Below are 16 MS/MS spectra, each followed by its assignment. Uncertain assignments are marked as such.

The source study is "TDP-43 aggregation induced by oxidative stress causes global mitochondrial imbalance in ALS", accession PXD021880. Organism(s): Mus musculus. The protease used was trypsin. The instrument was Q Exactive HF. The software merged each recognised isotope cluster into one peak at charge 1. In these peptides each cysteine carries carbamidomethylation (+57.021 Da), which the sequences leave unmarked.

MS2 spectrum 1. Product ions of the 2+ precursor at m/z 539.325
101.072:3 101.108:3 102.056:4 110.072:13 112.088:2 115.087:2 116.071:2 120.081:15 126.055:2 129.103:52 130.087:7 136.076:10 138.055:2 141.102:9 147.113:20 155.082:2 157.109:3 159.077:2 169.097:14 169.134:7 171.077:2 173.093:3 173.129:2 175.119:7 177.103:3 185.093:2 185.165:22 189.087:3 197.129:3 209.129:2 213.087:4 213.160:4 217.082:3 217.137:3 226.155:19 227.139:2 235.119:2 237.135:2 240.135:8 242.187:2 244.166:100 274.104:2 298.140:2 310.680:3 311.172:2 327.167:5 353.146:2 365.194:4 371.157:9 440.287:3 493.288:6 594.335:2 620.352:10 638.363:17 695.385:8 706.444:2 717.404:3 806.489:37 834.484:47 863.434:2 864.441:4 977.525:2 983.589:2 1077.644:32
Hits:
* RVPSPTPVPK (confidence 90%)
Calculated mass: 1076.6342 Da
Share of listed intensity explained: 62%
Bond coverage: 3 of 9
Neutral mass: 1076.635 Da
Order taken from the database: R1-T6, P7-V8
Fragment annotation:
- y(1), 147.113
- y(2), 244.166
- y(4), 440.287
- b(6), 638.363
- b(8), 834.484
- y(1)-H2O, 129.103
- y(1)-NH3, 130.087
- y(2)-H2O, 226.155
- y(2)-NH3, 227.139
- b(6)-H2O, 620.352
- b(6)-H2O++, 310.680
- b(6)-NH3++, 311.172
- b(7)-H2O, 717.404
- a(8), 806.489
- p, 1077.644
- immonium K, 101.108
- immonium R-NH3, 112.088

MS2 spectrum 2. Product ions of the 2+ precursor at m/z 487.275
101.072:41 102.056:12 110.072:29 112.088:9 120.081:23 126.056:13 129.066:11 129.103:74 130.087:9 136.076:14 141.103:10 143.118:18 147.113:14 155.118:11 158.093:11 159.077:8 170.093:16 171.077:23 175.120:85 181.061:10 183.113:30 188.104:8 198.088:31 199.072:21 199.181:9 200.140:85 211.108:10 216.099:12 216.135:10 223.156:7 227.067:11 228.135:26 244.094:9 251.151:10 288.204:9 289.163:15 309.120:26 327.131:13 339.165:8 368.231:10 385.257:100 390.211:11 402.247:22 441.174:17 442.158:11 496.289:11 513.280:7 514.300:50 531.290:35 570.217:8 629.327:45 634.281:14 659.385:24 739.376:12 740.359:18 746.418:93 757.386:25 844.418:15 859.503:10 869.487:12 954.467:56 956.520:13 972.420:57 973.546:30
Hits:
* NLSKEINR (confidence 99%)
Calculated mass: 972.5352 Da
Share of listed intensity explained: 32%
Bond coverage: 7 of 7
Neutral mass: 972.535 Da
Order taken from the database: none
Fragment annotation:
- y(1), 175.120
- y(2), 289.163
- y(3), 402.247
- y(4), 531.290
- y(5), 659.385
- y(6), 746.418
- y(7), 859.503
- b(2), 228.135
- y(1)-NH3, 158.093
- y(4)-H2O, 513.280
- b(2)-NH3, 211.108
- a(2), 200.140
- p, 973.546
- immonium E, 102.056
- immonium R-NH3, 112.088

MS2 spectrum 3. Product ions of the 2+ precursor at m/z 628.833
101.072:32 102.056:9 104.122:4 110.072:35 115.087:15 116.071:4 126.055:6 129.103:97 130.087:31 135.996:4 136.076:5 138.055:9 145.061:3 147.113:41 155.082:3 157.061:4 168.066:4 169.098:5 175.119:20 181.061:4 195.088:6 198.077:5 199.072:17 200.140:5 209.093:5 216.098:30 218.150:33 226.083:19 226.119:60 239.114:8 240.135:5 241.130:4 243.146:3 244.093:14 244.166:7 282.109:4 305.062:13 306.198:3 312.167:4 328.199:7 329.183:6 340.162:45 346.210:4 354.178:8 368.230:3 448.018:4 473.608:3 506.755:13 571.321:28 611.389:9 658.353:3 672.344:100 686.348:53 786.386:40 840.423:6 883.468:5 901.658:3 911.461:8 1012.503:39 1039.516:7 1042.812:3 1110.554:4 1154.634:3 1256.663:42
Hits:
* TRAEVEPGAQAK (confidence 90%)
Calculated mass: 1255.6521 Da
Share of listed intensity explained: 48%
Bond coverage: 5 of 11
Neutral mass: 1255.651 Da
Order taken from the database: T1-E6, P7-G8
Fragment annotation:
- y(1), 147.113
- y(2), 218.150
- y(3), 346.210
- y(6), 571.321
- b(6), 686.348
- b(8), 840.423
- b(9), 911.461
- b(10), 1039.516
- b(11), 1110.554
- y(1)-H2O, 129.103
- y(1)-NH3, 130.087
- y(2)-H2O, 200.140
- y(3)-H2O, 328.199
- y(3)-NH3, 329.183
- b(2)-NH3, 241.130
- b(3)-NH3, 312.167
- a(6), 658.353
- a(9), 883.468
- p, 1256.663
- int. PGA, 226.119
- int. PGAQ, 354.178
- immonium Q, 101.072
- immonium E, 102.056

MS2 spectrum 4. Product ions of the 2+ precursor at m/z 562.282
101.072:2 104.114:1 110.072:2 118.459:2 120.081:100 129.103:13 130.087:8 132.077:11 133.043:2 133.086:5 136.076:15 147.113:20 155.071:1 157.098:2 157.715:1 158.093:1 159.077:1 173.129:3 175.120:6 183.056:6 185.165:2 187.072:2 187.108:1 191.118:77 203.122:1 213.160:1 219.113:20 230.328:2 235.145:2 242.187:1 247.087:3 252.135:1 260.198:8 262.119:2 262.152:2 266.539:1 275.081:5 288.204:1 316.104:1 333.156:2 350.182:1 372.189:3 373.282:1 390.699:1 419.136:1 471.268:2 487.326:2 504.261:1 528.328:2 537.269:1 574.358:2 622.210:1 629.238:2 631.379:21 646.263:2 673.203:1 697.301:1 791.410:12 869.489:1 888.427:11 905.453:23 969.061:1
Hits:
* AFNCGSNLLK (confidence 99%)
Calculated mass: 1122.5492 Da
Share of listed intensity explained: 78%
Bond coverage: 8 of 9
Neutral mass: 1122.549 Da
Order taken from the database: A1-F2
Fragment annotation:
- y(1), 147.113
- y(2), 260.198
- y(3), 373.282
- y(4), 487.326
- y(5), 574.358
- y(6), 631.379
- y(7), 791.410
- y(8), 905.453
- b(2), 219.113
- b(3), 333.156
- y(1)-H2O, 129.103
- y(1)-NH3, 130.087
- y(2)-H2O, 242.187
- y(8)-NH3, 888.427
- a(2), 191.118
- int. NC-CO, 247.087
- int. FN, 262.119
- int. NC, 275.081
- int. GSNL, 372.189
- int. NCGS, 419.136
- immonium F, 120.081
- immonium C(cam), 133.043

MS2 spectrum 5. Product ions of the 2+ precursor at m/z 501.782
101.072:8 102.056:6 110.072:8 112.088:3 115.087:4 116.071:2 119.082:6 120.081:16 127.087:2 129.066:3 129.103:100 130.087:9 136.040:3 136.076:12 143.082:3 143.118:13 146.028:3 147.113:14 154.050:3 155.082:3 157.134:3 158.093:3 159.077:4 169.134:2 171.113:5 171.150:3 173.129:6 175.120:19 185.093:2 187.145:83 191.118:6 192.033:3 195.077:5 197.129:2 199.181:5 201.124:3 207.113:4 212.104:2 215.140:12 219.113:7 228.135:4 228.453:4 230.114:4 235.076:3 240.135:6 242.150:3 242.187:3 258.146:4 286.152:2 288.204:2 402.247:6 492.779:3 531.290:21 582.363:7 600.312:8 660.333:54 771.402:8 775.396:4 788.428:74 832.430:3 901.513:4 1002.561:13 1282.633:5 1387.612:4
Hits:
* TLKEEVQR (confidence 99%)
Calculated mass: 1001.5506 Da
Share of listed intensity explained: 52%
Bond coverage: 6 of 7
Neutral mass: 1001.549 Da
Order taken from the database: V6-Q7
Fragment annotation:
- y(1), 175.120
- y(3), 402.247
- y(4), 531.290
- y(5), 660.333
- y(6), 788.428
- y(7), 901.513
- b(2), 215.140
- y(1)-NH3, 158.093
- y(2)-NH3, 286.152
- y(6)-NH3, 771.402
- b(2)-H2O, 197.129
- a(2), 187.145
- p-H2O++, 492.779
- p, 1002.561
- int. VQ, 228.135
- int. KE-H2O, 240.135
- int. LK, 242.187
- int. KE, 258.146
- immonium Q, 101.072
- immonium E, 102.056
- immonium R-NH3, 112.088

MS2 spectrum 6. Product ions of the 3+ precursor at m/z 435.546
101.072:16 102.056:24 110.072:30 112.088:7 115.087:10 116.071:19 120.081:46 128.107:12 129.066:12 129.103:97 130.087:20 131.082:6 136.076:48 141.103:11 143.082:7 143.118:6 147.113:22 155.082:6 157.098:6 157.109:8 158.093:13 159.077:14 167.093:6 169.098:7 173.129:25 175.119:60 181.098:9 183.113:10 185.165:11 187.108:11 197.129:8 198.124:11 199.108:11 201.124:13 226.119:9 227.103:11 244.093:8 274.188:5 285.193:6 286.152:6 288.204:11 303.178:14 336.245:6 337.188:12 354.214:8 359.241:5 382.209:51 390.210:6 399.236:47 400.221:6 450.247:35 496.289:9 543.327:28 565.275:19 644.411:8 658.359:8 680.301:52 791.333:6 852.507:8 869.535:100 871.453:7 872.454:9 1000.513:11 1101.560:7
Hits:
* KGVNPEDDFQR (confidence 99%)
Calculated mass: 1303.6157 Da
Share of listed intensity explained: 37%
Bond coverage: 8 of 10
Neutral mass: 1303.616 Da
Order taken from the database: K1-V3
Fragment annotation:
- y(1), 175.119
- y(2), 303.178
- y(3), 450.247
- y(4), 565.275
- y(5), 680.301
- b(3), 285.193
- b(4), 399.236
- b(5), 496.289
- y(1)-H2O, 157.109
- y(1)-NH3, 158.093
- y(2)-NH3, 286.152
- y(6)-H2O, 791.333
- b(2)-NH3, 169.098
- b(4)-NH3, 382.209
- immonium Q, 101.072
- immonium E, 102.056
- immonium R-NH3, 112.088
- immonium F, 120.081

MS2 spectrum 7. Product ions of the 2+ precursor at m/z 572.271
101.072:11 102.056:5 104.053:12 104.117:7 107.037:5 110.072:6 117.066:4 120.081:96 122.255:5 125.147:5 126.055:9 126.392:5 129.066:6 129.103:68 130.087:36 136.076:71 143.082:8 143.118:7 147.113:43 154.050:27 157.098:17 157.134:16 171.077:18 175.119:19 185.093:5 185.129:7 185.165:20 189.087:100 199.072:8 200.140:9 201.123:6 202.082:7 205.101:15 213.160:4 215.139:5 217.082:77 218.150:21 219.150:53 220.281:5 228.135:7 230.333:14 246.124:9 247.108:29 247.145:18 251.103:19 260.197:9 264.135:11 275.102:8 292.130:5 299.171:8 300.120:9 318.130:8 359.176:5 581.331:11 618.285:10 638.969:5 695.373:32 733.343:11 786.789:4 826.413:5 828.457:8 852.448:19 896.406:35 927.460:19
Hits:
* SETMNSSFLK (confidence 99%)
Calculated mass: 1142.5278 Da
Share of listed intensity explained: 46%
Bond coverage: 6 of 9
Neutral mass: 1142.527 Da
Order taken from the database: S1-E2, S6-F8
Fragment annotation:
- y(1), 147.113
- y(2), 260.197
- y(5), 581.331
- y(6), 695.373
- y(7), 826.413
- y(8), 927.460
- b(2), 217.082
- b(3), 318.130
- y(1)-H2O, 129.103
- y(1)-NH3, 130.087
- b(2)-H2O, 199.072
- b(3)-H2O, 300.120
- a(2), 189.087
- immonium E, 102.056
- immonium M, 104.053
- immonium F, 120.081

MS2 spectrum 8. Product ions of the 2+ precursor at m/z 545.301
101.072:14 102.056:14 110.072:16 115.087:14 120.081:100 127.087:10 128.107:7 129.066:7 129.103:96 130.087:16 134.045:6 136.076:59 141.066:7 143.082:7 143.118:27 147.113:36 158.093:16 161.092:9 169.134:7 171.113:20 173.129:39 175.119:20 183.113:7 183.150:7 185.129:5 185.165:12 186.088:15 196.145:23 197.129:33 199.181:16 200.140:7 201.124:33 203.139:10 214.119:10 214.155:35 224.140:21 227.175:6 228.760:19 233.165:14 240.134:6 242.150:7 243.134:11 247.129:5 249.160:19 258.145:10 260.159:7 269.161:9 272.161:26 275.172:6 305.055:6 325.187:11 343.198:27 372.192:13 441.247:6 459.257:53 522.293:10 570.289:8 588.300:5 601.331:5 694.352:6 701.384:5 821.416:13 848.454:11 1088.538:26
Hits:
* QLFLEPSQK (confidence 99%)
Calculated mass: 1088.5866 Da
Share of listed intensity explained: 40%
Bond coverage: 6 of 8
Neutral mass: 1088.587 Da
Order taken from the database: Q1-L2, P6-S7
Fragment annotation:
- y(1), 147.113
- y(2), 275.172
- y(4), 459.257
- y(5), 588.300
- y(6), 701.384
- y(7), 848.454
- b(2), 242.150
- y(1)-H2O, 129.103
- y(1)-NH3, 130.087
- y(2)-NH3, 258.145
- y(4)-H2O, 441.247
- y(5)-H2O, 570.289
- b(2)-H2O, 224.140
- b(3)-NH3, 372.192
- a(1), 101.072
- a(2), 214.155
- immonium E, 102.056
- immonium F, 120.081

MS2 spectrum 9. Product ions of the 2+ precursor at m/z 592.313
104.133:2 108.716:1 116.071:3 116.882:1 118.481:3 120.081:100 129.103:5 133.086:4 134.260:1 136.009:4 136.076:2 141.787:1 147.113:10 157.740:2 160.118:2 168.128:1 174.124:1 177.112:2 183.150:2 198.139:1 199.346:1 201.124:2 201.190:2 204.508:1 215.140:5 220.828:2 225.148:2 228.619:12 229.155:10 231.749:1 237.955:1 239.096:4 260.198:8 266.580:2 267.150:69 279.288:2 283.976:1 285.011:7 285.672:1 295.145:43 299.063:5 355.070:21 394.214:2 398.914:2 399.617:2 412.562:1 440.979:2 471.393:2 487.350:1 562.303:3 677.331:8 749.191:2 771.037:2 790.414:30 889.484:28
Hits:
* FFVLDNGMLK (confidence 99%)
Calculated mass: 1182.6107 Da
Share of listed intensity explained: 70%
Bond coverage: 6 of 9
Neutral mass: 1182.611 Da
Order taken from the database: N6-M8
Fragment annotation:
- y(1), 147.113
- y(2), 260.198
- y(5), 562.303
- y(6), 677.331
- y(7), 790.414
- y(8), 889.484
- b(2), 295.145
- b(3), 394.214
- y(1)-H2O, 129.103
- a(2), 267.150
- immonium F, 120.081

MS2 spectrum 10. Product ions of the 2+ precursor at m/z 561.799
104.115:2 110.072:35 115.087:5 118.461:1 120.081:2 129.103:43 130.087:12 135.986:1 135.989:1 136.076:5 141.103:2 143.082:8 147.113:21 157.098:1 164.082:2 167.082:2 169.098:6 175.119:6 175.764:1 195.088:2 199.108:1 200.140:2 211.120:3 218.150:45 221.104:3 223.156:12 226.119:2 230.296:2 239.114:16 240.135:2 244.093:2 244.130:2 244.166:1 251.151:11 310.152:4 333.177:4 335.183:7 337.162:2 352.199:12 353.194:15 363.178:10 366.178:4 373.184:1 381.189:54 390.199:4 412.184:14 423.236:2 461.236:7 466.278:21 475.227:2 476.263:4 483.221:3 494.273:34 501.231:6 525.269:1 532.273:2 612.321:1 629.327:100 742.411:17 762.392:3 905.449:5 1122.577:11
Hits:
* AATHIPAAGDAK (confidence 99%)
Calculated mass: 1121.5829 Da
Share of listed intensity explained: 89%
Bond coverage: 10 of 11
Neutral mass: 1121.583 Da
Order taken from the database: none
Fragment annotation:
- y(1), 147.113
- y(2), 218.150
- y(3), 333.177
- y(4), 390.199
- y(5), 461.236
- y(6), 532.273
- y(7), 629.327
- y(8), 742.411
- b(2), 143.082
- b(3), 244.130
- b(4), 381.189
- b(5), 494.273
- b(10), 905.449
- y(1)-H2O, 129.103
- y(1)-NH3, 130.087
- y(2)-H2O, 200.140
- b(3)-H2O, 226.119
- b(4)-H2O, 363.178
- b(5)-H2O, 476.263
- a(2), 115.087
- a(4), 353.194
- a(5), 466.278
- int. PA-CO, 141.103
- int. PA, 169.098
- int. TH-CO, 211.120
- int. TH-H2O, 221.104
- int. HI-CO, 223.156
- int. TH, 239.114
- int. PAA, 240.135
- int. AGD, 244.093
- int. HI, 251.151
- int. ATH, 310.152
- int. THI, 352.199
- int. PAAGD, 412.184
- int. ATHI, 423.236
- int. PAAGDA, 483.221
- immonium H, 110.072

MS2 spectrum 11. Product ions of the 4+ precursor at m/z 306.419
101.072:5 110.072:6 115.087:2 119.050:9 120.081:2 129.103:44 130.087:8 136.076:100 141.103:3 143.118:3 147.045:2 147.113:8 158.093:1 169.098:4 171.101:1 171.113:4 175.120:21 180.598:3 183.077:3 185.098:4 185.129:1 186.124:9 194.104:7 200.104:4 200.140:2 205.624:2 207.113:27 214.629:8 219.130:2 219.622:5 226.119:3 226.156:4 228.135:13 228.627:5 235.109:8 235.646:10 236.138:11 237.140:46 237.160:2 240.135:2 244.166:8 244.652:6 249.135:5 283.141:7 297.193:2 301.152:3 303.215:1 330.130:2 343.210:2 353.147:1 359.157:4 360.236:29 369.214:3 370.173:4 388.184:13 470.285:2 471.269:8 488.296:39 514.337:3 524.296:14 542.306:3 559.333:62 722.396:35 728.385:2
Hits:
* GKDSLYAQGKR (confidence 99%)
Calculated mass: 1221.6466 Da
Share of listed intensity explained: 61%
Bond coverage: 9 of 10
Neutral mass: 1221.647 Da
Order taken from the database: G1-K2
Fragment annotation:
- y(1), 175.120
- y(2), 303.215
- y(3), 360.236
- y(4), 488.296
- y(4)++, 244.652
- y(5), 559.333
- y(6), 722.396
- b(2), 186.124
- b(3), 301.152
- b(4), 388.184
- y(1)-NH3, 158.093
- y(3)-NH3, 343.210
- y(4)-H2O, 470.285
- y(4)-NH3, 471.269
- y(4)-NH3++, 236.138
- y(5)-NH3, 542.306
- b(2)-NH3, 169.098
- b(3)-H2O, 283.141
- b(4)-H2O, 370.173
- int. AQ, 200.104
- int. YA-CO, 207.113
- int. YA, 235.109
- immonium Q, 101.072
- immonium Y, 136.076

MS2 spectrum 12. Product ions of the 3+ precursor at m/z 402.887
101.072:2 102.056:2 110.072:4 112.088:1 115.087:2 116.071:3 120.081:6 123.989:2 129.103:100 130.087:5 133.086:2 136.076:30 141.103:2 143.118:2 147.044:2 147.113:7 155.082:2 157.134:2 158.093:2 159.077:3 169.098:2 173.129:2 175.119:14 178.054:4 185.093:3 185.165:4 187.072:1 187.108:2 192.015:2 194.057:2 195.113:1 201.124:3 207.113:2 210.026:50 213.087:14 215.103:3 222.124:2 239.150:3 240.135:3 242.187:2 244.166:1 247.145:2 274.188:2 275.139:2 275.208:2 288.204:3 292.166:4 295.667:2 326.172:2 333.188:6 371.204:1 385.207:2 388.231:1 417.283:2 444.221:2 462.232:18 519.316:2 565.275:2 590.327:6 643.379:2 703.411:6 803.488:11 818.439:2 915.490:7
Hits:
* YKPDLKEASR (confidence 99%)
Calculated mass: 1205.6404 Da
Share of listed intensity explained: 27%
Bond coverage: 7 of 9
Neutral mass: 1205.639 Da
Order taken from the database: Y1-K2, A8-S9
Fragment annotation:
- y(1), 175.119
- y(3), 333.188
- y(4), 462.232
- y(5), 590.327
- y(5)++, 295.667
- y(6), 703.411
- y(7), 818.439
- y(8), 915.490
- b(2), 292.166
- b(3)++, 195.113
- y(1)-NH3, 158.093
- y(4)-H2O, 444.221
- b(2)-NH3, 275.139
- int. PDL, 326.172
- immonium E, 102.056
- immonium R-NH3, 112.088
- immonium Y, 136.076

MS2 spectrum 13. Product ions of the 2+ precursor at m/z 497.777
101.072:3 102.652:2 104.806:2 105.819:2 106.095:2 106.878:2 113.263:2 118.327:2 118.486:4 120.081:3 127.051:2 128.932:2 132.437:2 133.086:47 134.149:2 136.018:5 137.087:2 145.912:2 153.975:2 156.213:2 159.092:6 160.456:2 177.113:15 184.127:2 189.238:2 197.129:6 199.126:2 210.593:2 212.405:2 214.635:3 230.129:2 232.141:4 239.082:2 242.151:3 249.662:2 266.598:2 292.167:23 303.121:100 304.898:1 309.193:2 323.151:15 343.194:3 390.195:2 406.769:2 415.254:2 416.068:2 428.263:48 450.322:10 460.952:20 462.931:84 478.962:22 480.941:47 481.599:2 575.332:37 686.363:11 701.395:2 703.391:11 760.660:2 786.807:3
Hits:
* YKQKYHK (confidence 75%)
* something else (confidence 25%)
Neutral mass: 993.539 Da
Fragment annotation:
- y(4), 575.332
- y(5), 703.391
- b(2), 292.167
- y(5)-NH3, 686.363
- immonium Q, 101.072

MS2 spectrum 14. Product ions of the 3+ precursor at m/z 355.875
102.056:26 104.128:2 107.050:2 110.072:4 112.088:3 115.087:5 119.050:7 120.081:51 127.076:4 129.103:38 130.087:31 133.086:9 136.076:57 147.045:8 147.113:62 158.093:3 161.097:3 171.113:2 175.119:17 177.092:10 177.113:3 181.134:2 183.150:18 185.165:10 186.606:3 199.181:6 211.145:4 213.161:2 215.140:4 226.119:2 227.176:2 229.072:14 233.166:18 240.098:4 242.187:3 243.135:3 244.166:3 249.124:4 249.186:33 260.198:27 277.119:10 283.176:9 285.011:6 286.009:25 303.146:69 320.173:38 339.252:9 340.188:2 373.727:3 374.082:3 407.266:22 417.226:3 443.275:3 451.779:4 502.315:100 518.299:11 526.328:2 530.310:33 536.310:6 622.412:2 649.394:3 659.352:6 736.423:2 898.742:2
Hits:
* YRPLEFLK (confidence 99%)
Calculated mass: 1064.6019 Da
Share of listed intensity explained: 73%
Bond coverage: 7 of 7
Neutral mass: 1064.603 Da
Order taken from the database: none
Fragment annotation:
- y(1), 147.113
- y(2), 260.198
- y(3), 407.266
- y(4), 536.310
- y(5), 649.394
- y(6)++, 373.727
- y(7)++, 451.779
- b(2), 320.173
- b(3), 417.226
- b(4), 530.310
- b(5), 659.352
- y(1)-H2O, 129.103
- y(1)-NH3, 130.087
- y(2)-H2O, 242.187
- y(4)-H2O, 518.299
- b(2)-NH3, 303.146
- a(4), 502.315
- int. PL-CO, 183.150
- int. PL, 211.145
- int. LE-CO, 215.140
- int. LE, 243.135
- int. EF-CO, 249.124
- int. EF, 277.119
- int. PLE, 340.188
- immonium E, 102.056
- immonium R-NH3, 112.088
- immonium F, 120.081
- immonium Y, 136.076

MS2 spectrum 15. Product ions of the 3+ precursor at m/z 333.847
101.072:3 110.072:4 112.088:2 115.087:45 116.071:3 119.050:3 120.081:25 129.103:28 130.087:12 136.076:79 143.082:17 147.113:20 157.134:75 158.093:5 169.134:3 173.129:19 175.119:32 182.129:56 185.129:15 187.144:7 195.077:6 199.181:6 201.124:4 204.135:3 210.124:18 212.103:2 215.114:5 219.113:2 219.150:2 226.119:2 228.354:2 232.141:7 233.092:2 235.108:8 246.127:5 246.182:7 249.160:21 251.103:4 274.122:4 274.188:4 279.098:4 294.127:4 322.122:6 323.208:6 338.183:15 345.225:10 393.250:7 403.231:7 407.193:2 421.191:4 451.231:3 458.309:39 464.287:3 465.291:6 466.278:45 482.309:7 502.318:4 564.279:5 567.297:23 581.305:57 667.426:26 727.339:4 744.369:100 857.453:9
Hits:
* AAIYDKYR (confidence 99%)
Calculated mass: 998.5185 Da
Share of listed intensity explained: 53%
Bond coverage: 6 of 7
Neutral mass: 998.519 Da
Order taken from the database: none
Fragment annotation:
- y(1), 175.119
- y(2), 338.183
- y(3), 466.278
- y(4), 581.305
- y(5), 744.369
- y(6), 857.453
- b(2), 143.082
- y(1)-NH3, 158.093
- y(4)-NH3, 564.279
- y(5)-NH3, 727.339
- a(2), 115.087
- int. AI-CO, 157.134
- int. AI, 185.129
- int. YD-CO, 251.103
- int. YD, 279.098
- int. YDK, 407.193
- immonium R-NH3, 112.088
- immonium Y, 136.076

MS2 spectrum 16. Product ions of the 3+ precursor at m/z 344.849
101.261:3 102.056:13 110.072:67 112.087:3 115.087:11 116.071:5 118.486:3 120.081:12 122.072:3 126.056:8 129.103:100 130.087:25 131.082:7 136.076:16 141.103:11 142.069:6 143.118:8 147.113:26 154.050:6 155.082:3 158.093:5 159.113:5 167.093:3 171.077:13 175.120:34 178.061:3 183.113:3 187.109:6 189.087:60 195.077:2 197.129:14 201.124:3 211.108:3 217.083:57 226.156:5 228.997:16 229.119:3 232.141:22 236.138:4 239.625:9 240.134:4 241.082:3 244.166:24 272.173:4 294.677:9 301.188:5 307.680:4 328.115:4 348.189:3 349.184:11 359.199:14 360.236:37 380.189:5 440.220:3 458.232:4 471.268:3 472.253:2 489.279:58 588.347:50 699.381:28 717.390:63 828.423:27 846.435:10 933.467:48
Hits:
* VSEEVEKGR (confidence 99%)
Calculated mass: 1031.5247 Da
Share of listed intensity explained: 55%
Bond coverage: 8 of 8
Neutral mass: 1031.525 Da
Order taken from the database: none
Fragment annotation:
- y(1), 175.120
- y(2), 232.141
- y(3), 360.236
- y(4), 489.279
- y(5), 588.347
- y(5)++, 294.677
- y(6), 717.390
- y(6)++, 359.199
- y(7), 846.435
- y(8), 933.467
- b(2), 187.109
- y(1)-NH3, 158.093
- y(4)-H2O, 471.268
- y(4)-NH3, 472.253
- y(4)-H2O++, 236.138
- y(6)-H2O, 699.381
- y(7)-H2O, 828.423
- y(8)-H2O++, 458.232
- a(2), 159.113
- int. SE-CO, 189.087
- int. EV-CO, 201.124
- int. EV-H2O, 211.108
- int. SE, 217.083
- int. EV, 229.119
- immonium E, 102.056
- immonium R-NH3, 112.087